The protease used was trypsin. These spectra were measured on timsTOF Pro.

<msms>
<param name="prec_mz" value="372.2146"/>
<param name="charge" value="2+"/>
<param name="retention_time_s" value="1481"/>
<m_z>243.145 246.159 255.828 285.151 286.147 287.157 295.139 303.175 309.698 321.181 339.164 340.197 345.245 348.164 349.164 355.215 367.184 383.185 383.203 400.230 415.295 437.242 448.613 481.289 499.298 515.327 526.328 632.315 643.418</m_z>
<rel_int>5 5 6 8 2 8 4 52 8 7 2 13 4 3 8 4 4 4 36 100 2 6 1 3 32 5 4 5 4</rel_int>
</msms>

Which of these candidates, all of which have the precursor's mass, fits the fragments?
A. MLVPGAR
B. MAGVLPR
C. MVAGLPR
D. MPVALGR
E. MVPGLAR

A, MLVPGAR. b and y ion matches: 4 for A, 0 for B, 0 for C, 1 for D and 1 for E.

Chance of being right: 0.98
Ion assignments: 246.159 y2, 286.147 y3-NH3, 303.175 y3, 383.203 y4-NH3, 400.230 y4, 499.298 y5